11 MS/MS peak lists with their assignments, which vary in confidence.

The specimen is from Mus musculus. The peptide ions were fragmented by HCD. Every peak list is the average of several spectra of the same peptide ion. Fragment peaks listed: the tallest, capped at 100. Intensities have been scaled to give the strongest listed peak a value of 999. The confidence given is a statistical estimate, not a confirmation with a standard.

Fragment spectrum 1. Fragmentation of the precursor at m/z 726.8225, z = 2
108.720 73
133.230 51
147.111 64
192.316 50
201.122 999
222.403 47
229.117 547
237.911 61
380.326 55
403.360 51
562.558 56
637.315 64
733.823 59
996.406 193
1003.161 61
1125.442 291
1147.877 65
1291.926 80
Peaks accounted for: y1 at 147.111; y5 at 637.315; y8 at 996.406; y9 at 1125.442; b2 at 229.117; a2 at 201.122
Candidate peptides:
1. EVVEDEDDDFLK (confidence 0.90)
Protein: RNA polymerase I-specific transcription initiation factor RRN3 (Rrn3, B2RS91)
Location: 597-608

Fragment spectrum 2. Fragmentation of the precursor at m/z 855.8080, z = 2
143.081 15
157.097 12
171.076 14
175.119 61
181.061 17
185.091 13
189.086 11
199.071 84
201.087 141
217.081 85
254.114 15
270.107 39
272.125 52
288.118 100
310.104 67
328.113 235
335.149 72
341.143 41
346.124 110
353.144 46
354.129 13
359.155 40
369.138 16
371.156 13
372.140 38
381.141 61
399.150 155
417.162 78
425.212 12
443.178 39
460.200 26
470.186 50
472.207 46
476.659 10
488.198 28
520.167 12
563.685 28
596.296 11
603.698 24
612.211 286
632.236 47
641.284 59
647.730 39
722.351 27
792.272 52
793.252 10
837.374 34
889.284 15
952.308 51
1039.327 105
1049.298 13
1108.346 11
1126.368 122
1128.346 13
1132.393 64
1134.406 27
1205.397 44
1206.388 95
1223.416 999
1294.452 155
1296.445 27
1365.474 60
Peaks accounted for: y1 at 175.119; y2 at 335.149; y3 at 472.207; y4 at 632.236; y5 at 792.272; y7 at 1039.327; y7++ at 520.167; y8 at 1126.368; y8++ at 563.685; y9 at 1223.416; y9++ at 612.211; y10 at 1294.452; y10++ at 647.730; b2 at 217.081; b3 at 346.124; b4 at 417.162; b5 at 488.198; y8-H2O at 1108.346; y9-H2O at 1205.397; y9-NH3 at 1206.388; y9-NH3++ at 603.698; b2-H2O at 199.071; b3-H2O at 328.113; b4-H2O at 399.150; b5-H2O at 470.186; a2 at 189.086; a5 at 460.200; internal-AA at 143.081; internal-PS-CO at 157.097; internal-PS at 185.091; internal-EA at 201.087; internal-EAA-H2O at 254.114; internal-SEA-H2O at 270.107; internal-EAA at 272.125; internal-SEA at 288.118; internal-SEAA at 359.155
Candidate peptides:
1. ESEAAPSSC(cam)C(cam)C(cam)HC(cam)R (confidence 0.99)
Protein: Selenoprotein P (Selenop, P70274)
Location: 292-305

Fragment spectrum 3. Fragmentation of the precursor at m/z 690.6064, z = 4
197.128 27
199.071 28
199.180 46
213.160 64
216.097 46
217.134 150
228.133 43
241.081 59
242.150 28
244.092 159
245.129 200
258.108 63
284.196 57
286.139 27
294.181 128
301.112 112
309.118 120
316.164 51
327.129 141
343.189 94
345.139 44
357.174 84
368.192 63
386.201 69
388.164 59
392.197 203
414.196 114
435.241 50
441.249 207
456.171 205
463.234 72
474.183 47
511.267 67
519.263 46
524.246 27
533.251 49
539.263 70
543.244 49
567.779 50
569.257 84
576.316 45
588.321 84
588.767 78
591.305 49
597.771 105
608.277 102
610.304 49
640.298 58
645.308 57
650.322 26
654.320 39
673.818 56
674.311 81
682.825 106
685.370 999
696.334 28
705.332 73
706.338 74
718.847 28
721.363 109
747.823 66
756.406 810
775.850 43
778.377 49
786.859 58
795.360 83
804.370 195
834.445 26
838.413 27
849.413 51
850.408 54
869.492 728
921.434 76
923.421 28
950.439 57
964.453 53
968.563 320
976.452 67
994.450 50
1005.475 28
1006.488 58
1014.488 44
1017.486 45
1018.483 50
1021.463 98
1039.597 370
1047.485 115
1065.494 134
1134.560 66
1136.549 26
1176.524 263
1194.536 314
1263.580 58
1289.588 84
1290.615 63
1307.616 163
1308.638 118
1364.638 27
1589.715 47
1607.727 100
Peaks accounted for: y2 at 294.181; y3 at 441.249; y4 at 588.321; y5 at 685.370; y5++ at 343.189; y6 at 756.406; y7 at 869.492; y8 at 968.563; y9 at 1039.597; b3 at 345.139; b4 at 474.183; b8 at 923.421; b9 at 994.450; b10 at 1065.494; b10++ at 533.251; b11 at 1194.536; b11++ at 597.771; b12 at 1307.616; b12++ at 654.320; b13 at 1364.638; b13++ at 682.825; b15++ at 775.850; b16 at 1607.727; b16++ at 804.370; b2-H2O at 199.071; b3-H2O at 327.129; b4-H2O at 456.171; b5-H2O at 569.257; b6-H2O at 640.298; b9-H2O at 976.452; b10-H2O at 1047.485; b10-H2O++ at 524.246; b11-H2O at 1176.524; b11-H2O++ at 588.767; b12-H2O++ at 645.308; b13-H2O++ at 673.818; b13-NH3++ at 674.311; b16-H2O at 1589.715; b16-H2O++ at 795.360; internal-VI at 213.160; internal-SQ at 216.097; internal-PF-CO at 217.134; internal-IGA at 242.150; internal-GAD at 244.092; internal-PF at 245.129; internal-QE at 258.108; internal-IAV at 284.196; internal-DGI at 286.139; internal-GADG at 301.112; internal-APF at 316.164; internal-IGAD at 357.174; internal-PFF at 392.197; internal-APFF at 463.234; internal-PFFF at 539.263; b12 iso1 at 1308.638
Candidate peptides:
1. ESQELAQHAAEIGADGIAVIAPFFFK (confidence 0.99)
Protein: N-acetylneuraminate lyase (Npl, Q9DCJ9)
Location: 92-117

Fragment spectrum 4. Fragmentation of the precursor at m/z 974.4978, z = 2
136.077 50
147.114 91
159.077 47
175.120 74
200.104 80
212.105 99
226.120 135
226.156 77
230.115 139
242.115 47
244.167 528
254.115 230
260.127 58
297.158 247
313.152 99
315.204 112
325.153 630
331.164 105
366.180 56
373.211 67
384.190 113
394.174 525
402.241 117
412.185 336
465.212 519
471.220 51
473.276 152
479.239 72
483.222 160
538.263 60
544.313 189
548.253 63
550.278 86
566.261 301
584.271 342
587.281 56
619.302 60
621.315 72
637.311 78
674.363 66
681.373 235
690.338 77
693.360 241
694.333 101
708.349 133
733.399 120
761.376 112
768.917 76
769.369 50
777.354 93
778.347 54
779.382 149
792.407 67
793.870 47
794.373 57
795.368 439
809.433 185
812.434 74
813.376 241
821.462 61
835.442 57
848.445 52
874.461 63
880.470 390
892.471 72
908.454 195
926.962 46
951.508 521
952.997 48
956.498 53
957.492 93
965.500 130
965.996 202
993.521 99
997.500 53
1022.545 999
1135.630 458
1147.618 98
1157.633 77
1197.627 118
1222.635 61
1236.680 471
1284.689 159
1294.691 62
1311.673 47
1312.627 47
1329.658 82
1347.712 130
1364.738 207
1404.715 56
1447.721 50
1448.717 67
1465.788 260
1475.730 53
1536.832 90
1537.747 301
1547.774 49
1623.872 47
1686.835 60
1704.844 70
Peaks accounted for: y1 at 147.114; y2 at 244.167; y3 at 315.204; y4 at 402.241; y5 at 473.276; y6 at 544.313; y7 at 681.373; y8 at 809.433; y9 at 880.470; y10 at 951.508; y11 at 1022.545; y12 at 1135.630; y13 at 1236.680; y14 at 1364.738; y15 at 1465.788; y15++ at 733.399; y16 at 1536.832; y16++ at 768.917; y17++ at 812.434; b3 at 254.115; b4 at 325.153; b5 at 412.185; b6 at 483.222; b7 at 584.271; b9 at 813.376; b11 at 997.500; b16 at 1475.730; b19 at 1704.844; y2-H2O at 226.156; y8-NH3 at 792.407; y14-NH3 at 1347.712; y14-NH3++ at 674.363; y19-H2O++ at 874.461; b5-H2O at 394.174; b6-H2O at 465.212; b7-H2O at 566.261; b9-H2O at 795.368; b10-H2O at 908.454; b19-H2O at 1686.835; a3 at 226.120; a4 at 297.158; a5 at 384.190; a16 at 1447.721; precursor-H2O++ at 965.500; precursor-NH3++ at 965.996; internal-AS at 159.077; internal-AQ at 200.104; internal-TQ-H2O at 212.105; internal-TQ at 230.115; internal-SAT-H2O at 242.115; internal-SAT at 260.127; internal-TQT-H2O at 313.152; internal-TQT at 331.164; a16 iso1 at 1448.717
Candidate peptides:
1. Q(pyro)AAASATQTIAAAQHAASAPK (confidence 0.99)
Protein: Talin-1 (Tln1, P26039)
Location: 923-943

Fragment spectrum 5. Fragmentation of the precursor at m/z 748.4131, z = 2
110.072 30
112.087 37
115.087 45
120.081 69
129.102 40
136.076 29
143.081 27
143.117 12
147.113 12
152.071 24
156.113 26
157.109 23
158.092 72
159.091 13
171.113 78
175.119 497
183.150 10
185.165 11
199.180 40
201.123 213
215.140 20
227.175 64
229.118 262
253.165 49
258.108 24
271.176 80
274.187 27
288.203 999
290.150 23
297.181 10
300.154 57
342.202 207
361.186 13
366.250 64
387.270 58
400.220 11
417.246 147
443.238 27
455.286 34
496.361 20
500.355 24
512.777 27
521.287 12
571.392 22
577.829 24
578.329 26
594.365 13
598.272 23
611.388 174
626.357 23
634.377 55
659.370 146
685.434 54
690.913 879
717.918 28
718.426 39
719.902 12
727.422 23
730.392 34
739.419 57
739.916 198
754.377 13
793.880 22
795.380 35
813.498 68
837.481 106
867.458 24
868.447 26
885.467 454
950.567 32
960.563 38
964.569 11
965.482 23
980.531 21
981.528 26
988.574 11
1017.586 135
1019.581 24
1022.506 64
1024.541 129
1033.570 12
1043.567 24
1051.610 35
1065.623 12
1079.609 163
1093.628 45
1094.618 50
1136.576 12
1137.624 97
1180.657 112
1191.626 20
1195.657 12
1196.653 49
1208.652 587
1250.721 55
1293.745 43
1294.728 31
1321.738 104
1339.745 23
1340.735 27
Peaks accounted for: y1 at 175.119; y2 at 288.203; b11 at 1208.652; b12 at 1321.738; y1-H2O at 157.109; y1-NH3 at 158.092; y2-NH3 at 271.176; y8-NH3 at 965.482; y10-NH3 at 1191.626; b7-H2O at 730.392; precursor-H2O++ at 739.419; precursor-NH3++ at 739.916; immonium R-NH3 at 112.087; immonium F at 120.081
Candidate peptides:
1. SSLIISFLMDTLR (confidence 0.45)

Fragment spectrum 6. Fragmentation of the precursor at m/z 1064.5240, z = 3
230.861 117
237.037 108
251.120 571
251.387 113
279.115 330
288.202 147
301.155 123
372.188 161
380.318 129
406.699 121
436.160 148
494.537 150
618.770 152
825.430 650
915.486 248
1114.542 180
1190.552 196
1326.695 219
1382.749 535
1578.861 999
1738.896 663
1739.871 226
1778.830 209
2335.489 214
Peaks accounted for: y7 at 825.430; y13 at 1382.749; y15 at 1578.861; y16 at 1738.896; b2 at 279.115; a2 at 251.120; internal-LSGN at 372.188; y16 iso1 at 1739.871
Candidate peptides:
1. MFM(ox)SELSGNVIDIC(cam)PVGALTSKPYAFTAR (confidence 0.55)

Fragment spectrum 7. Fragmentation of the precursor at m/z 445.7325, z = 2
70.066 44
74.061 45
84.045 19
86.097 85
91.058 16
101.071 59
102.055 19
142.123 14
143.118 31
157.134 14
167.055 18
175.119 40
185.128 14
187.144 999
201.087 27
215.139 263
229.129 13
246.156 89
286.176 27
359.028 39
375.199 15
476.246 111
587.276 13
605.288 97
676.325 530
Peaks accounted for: y1 at 175.119; y2 at 246.156; y3 at 375.199; y4 at 476.246; y5 at 605.288; y6 at 676.325; b2 at 215.139; b3 at 286.176; y2-NH3 at 229.129; y5-H2O at 587.276; a1 at 74.061; a2 at 187.144; internal-LA-CO at 157.134; internal-LA at 185.128; internal-AE at 201.087; immonium E-H2O at 84.045; immonium L/I at 86.097; immonium E at 102.055
Candidate peptides:
1. TLAETEAR (confidence 0.99)

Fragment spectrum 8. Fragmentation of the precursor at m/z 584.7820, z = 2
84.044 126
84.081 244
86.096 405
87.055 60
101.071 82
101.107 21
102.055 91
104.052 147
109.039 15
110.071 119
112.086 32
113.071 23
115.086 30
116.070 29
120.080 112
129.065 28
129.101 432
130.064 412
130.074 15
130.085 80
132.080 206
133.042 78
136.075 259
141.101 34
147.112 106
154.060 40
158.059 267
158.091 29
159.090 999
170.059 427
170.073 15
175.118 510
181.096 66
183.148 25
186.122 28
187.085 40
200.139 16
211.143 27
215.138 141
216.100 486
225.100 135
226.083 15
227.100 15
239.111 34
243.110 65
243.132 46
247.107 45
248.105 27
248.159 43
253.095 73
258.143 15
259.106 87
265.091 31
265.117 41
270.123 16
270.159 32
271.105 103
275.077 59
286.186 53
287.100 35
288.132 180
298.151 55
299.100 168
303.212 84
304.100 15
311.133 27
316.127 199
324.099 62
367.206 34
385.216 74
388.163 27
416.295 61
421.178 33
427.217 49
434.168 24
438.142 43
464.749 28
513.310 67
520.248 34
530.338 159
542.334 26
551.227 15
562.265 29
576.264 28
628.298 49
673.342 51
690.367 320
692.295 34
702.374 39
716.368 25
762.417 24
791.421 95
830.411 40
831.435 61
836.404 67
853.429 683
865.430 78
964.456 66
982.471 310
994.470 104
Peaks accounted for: y1 at 175.118; y2 at 303.212; y3 at 416.295; y4 at 530.338; y5 at 690.367; y6 at 853.429; y6++ at 427.217; y7 at 982.471; b2 at 316.127; y1-NH3 at 158.091; y2-NH3 at 286.186; y4-NH3 at 513.310; y5-NH3 at 673.342; y6-NH3 at 836.404; y7-H2O at 964.456; a2 at 288.132; precursor-NH3++ at 576.264; internal-C(cam)N at 275.077; internal-YC(cam) at 324.099; internal-C(cam)NL at 388.163; internal-YC(cam)N at 438.142; internal-YC(cam)NL at 551.227; immonium E-H2O at 84.044; immonium K-NH3 at 84.081; immonium L/I at 86.096; immonium N at 87.055; immonium K at 101.107; immonium E at 102.055; immonium R-NH3 at 112.086; immonium C(cam) at 133.042; immonium Y at 136.075; immonium W at 159.090
Candidate peptides:
1. WEYC(cam)NLKR (confidence 0.99)
Protein: Plasminogen (Plg, P20918)
Location: 446-453

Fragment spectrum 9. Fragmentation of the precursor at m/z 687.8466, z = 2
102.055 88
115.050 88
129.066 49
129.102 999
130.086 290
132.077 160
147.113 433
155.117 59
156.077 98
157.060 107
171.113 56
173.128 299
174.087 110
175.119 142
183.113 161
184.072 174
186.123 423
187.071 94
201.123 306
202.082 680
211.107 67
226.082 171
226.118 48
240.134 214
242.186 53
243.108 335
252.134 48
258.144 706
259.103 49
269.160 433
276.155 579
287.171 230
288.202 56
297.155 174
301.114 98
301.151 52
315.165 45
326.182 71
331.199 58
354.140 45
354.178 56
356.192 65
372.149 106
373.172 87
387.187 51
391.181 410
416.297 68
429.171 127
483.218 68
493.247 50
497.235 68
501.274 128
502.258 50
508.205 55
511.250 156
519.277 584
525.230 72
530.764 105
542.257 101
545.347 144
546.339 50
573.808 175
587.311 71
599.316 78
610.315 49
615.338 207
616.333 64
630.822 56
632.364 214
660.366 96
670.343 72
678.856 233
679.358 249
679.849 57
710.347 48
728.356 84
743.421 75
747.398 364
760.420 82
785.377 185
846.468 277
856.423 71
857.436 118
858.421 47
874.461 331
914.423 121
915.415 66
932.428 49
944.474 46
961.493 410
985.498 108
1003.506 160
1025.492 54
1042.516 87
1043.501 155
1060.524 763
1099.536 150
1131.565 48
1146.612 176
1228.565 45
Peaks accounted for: y1 at 147.113; y2 at 276.155; y3 at 391.181; y4 at 519.277; y5 at 632.364; y6 at 760.420; y7 at 874.461; y8 at 1003.506; y8++ at 502.258; y9 at 1060.524; y9++ at 530.764; y10++ at 587.311; y11++ at 630.822; b2 at 115.050; b3 at 202.082; b4 at 315.165; b11 at 1099.536; y1-H2O at 129.102; y1-NH3 at 130.086; y2-H2O at 258.144; y3-H2O at 373.172; y5-NH3 at 615.338; y7-NH3 at 857.436; y8-H2O at 985.498; y8-H2O++ at 493.247; y9-H2O at 1042.516; y9-NH3 at 1043.501; b3-H2O at 184.072; b4-H2O at 297.155; b5-H2O at 354.178; b6-H2O at 483.218; a3 at 174.087; a4 at 287.171; internal-LG at 171.113; internal-SL-CO at 173.128; internal-SL-H2O at 183.113; internal-GE at 187.071; internal-SL at 201.123; internal-IK at 242.186; internal-NQ at 243.108; internal-GEN at 301.114; internal-ENQ-H2O at 354.140; internal-NQI at 356.192; internal-ENQ at 372.149; internal-SLGE at 387.187; internal-GENQ at 429.171; immonium E at 102.055; y5-NH3 iso1 at 616.333
Candidate peptides:
1. GGSLGENQIKDEK (confidence 0.99)

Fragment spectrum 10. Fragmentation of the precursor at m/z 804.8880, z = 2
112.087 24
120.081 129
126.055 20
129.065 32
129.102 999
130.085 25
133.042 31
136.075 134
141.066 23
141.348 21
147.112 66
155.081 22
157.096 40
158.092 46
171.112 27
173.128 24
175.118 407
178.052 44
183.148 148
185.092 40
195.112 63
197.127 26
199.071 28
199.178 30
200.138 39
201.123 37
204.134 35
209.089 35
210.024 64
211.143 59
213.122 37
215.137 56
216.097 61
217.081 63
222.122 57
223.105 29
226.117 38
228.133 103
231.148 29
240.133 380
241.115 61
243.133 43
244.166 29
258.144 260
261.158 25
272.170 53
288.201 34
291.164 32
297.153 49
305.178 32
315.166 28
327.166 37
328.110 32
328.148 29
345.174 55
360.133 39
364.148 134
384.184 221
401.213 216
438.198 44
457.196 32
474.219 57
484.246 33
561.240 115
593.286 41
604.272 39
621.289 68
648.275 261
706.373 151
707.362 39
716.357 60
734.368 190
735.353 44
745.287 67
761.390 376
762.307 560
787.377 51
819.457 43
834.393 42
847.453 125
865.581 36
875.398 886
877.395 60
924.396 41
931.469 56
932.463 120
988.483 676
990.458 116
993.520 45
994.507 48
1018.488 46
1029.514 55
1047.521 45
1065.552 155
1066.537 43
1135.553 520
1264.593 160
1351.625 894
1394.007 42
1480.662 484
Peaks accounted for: y1 at 175.118; y3 at 401.213; y4 at 561.240; y5 at 648.275; y6 at 762.307; y7 at 875.398; y7++ at 438.198; y8 at 988.483; y9 at 1135.553; y10 at 1264.593; y11 at 1351.625; y12 at 1480.662; b2 at 258.144; b3 at 345.174; b4 at 474.219; b5 at 621.289; b6 at 734.368; b7 at 847.453; y1-NH3 at 158.092; y3-NH3 at 384.184; y6-NH3 at 745.287; b2-H2O at 240.133; b2-NH3 at 241.115; b3-H2O at 327.166; b3-NH3 at 328.148; b4-NH3 at 457.196; b6-H2O at 716.357; a5 at 593.286; a6 at 706.373; a7 at 819.457; internal-ES-H2O at 199.071; internal-LN-CO at 200.138; internal-ES at 217.081; internal-LN at 228.133; internal-FL at 261.158; internal-LNS-H2O at 297.153; internal-LNS at 315.166; internal-SEF at 364.148; immonium R-NH3 at 112.087; immonium F at 120.081; immonium C(cam) at 133.042
Candidate peptides:
1. KESEFLLNSC(cam)PER (confidence 0.99)
Protein: IgG receptor FcRn large subunit p51 (Fcgrt, Q61559)
Location: 173-185

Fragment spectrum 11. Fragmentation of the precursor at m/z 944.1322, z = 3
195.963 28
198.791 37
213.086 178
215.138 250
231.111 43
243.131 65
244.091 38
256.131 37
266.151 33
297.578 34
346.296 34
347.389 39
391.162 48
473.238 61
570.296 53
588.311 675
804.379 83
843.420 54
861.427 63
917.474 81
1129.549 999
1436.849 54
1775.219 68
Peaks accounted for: y5 at 588.311; y7 at 804.379; y8 at 917.474; y10 at 1129.549; b2 at 243.131; y5-H2O at 570.296; b4-H2O at 473.238; b8-H2O at 861.427; a2 at 215.138; internal-PD at 213.086; internal-QD at 244.091; internal-PGT at 256.131; internal-FQD at 391.162
Candidate peptides:
1. EIFTSTSIFQDAFTIPDISEPGTWK (confidence 0.60)